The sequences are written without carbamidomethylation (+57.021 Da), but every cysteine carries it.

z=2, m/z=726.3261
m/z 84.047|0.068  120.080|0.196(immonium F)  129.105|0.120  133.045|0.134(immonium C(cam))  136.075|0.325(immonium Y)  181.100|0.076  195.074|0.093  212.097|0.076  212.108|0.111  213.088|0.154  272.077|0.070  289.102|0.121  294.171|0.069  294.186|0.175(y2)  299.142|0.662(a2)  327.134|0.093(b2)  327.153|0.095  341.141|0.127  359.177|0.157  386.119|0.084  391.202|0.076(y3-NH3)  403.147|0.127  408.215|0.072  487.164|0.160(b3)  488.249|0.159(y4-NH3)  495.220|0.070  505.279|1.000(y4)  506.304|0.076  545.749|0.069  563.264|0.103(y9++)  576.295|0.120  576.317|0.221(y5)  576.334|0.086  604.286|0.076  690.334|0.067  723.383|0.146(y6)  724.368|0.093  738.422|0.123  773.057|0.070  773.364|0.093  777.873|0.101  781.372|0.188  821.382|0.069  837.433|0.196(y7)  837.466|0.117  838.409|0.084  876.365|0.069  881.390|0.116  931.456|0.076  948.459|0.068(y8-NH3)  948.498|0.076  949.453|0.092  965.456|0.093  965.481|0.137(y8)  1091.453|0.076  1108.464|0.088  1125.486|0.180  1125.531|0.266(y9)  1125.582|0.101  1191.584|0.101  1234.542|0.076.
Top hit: YYCQNFAPNFK (99%)
Modifications: only the fixed ones; Molecular formula: C68H90N16O18S; Mass error: +2.5 ppm; Explained intensity: 49%; Bond coverage: 7 of 10; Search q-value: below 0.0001; Protein: Nucleus accumbens-associated protein 1 (NACC1, Q96RE7); Protein positions: 442-452; Taxon: Homo sapiens; Residues whose order the peaks leave open: P8-N9, F10-K11

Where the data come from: Sample from Homo sapiens. Recorded for this sample: strain: 585A1 induced pluripotent stem cell line; material: cells. The proteins underwent trypsin digestion. The data come from TripleTOF 5600.